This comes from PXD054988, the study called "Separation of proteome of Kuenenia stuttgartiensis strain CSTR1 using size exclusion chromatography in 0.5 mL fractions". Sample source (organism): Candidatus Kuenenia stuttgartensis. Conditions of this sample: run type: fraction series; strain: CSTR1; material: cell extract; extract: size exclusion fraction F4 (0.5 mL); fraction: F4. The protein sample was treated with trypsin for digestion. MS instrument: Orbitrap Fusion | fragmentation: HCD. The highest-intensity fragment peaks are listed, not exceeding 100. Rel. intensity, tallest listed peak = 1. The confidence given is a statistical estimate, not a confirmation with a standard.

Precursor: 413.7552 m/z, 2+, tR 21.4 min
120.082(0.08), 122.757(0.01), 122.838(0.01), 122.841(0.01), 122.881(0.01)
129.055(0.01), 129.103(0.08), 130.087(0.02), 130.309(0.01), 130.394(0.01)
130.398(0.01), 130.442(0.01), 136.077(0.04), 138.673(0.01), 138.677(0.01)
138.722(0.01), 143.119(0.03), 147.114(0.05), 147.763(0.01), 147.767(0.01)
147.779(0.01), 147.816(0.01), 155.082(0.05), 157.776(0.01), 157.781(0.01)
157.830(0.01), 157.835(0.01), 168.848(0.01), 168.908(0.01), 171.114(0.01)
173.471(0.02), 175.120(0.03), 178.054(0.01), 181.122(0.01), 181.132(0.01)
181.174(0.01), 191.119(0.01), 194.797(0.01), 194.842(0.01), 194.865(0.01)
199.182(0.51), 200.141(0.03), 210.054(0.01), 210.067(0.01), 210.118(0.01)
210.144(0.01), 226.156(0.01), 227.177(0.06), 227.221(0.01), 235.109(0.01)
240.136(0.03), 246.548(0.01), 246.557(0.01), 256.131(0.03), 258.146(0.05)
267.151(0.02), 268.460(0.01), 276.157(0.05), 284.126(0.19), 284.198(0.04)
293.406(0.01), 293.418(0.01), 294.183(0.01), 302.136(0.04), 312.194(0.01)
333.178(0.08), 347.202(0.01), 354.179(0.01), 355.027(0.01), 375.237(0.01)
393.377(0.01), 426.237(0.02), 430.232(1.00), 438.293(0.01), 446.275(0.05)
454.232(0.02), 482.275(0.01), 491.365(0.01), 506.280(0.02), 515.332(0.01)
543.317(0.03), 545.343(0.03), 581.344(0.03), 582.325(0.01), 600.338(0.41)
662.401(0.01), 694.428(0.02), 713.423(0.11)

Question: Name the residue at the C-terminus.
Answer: Lysine (K).

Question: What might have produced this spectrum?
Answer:
#1 LIGLPGEK	99%

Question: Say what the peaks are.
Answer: y1 147.114 | y2 276.157 | y3 333.178 | y4 430.232 | y5 543.317 | y6 600.338 | y7 713.423 | b2 227.177 | b3 284.198 | y1-H2O 129.103 | y1-NH3 130.087 | y2-H2O 258.146 | y6-H2O 582.325 | a2 199.182 | int(IG-CO) 143.119 | int(PG) 155.082 | int(IG) 171.114 | int(PGE) 284.126

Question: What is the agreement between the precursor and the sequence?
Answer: -0.2 ppm, based on a calculated m/z of 413.7553.

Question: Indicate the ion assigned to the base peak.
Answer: The peak at m/z 430.232 comes from y4, that is, the last 4 residues (PGEK), charge 1+.

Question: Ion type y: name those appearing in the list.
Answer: y1, y2, y3, y4, y5, y6 and y7.

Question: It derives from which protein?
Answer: Signal peptidase I (KSMBR1_0166, A0A2C9CAG0, Kuenenia stuttgartiensis), residues 219 to 226 (other genes whose proteins hold it: 2).